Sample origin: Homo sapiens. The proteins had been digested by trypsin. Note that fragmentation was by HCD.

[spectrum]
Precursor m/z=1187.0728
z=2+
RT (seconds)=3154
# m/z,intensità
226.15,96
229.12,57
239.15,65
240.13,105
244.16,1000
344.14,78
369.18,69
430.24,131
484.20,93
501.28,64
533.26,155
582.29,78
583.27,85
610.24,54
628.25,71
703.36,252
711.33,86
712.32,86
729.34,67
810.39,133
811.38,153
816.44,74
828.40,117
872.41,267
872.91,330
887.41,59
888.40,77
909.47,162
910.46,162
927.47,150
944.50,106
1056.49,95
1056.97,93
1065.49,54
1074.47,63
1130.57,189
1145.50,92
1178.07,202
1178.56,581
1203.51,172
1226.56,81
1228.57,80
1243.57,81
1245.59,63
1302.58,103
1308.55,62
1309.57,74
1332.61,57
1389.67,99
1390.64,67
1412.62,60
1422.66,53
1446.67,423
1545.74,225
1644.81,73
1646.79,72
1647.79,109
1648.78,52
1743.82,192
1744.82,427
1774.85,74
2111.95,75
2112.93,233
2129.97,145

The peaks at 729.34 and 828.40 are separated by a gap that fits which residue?
That is a gap of 99.06, so it matches valine (V) (residue mass 99.07).

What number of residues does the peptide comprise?
Its length is 24 residues.

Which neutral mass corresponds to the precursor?
Neutral mass = 2 × (m/z − 1.00728) = 2372.131 Da.

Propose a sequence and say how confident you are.
1. QKEDVEVVGGSDGEGAIGLSSDPK	firm, 99%

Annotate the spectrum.
244.16	y2
533.26	y5
703.36	y7
816.44	y8
944.50	y10
1130.57	y12
1245.59	y13
1332.61	y14
1389.67	y15
1446.67	y16
1545.74	y17
1644.81	y18
887.41	y19²⁺
729.34	b6
828.40	b7
927.47	b8
1243.57	b12
2129.97	b22
1065.49	b22²⁺
226.15	y2-H2O
1228.57	y13-NH3
239.15	b2-H2O
240.13	b2-NH3
369.18	b3-NH3
484.20	b4-NH3
582.29	b5-H2O
583.27	b5-NH3
711.33	b6-H2O
712.32	b6-NH3
810.39	b7-H2O
811.38	b7-NH3
909.47	b8-H2O
910.46	b8-NH3
1226.56	b12-NH3
1412.62	b14-NH3
2111.95	b22-H2O
2112.93	b22-NH3
1056.49	b22-H2O²⁺
1056.97	b22-NH3²⁺
1178.07	prec-H2O²⁺
1178.56	prec-NH3²⁺
229.12	internal VE
344.14	internal EDV
Probable second peptide in the scan: GPEESQPPQLYAADEEEAPGTR [z=2] - y4 430.24, y5 501.28, b6 628.25, y8 888.40, y10 1074.47, y11 1145.50, y16 1743.82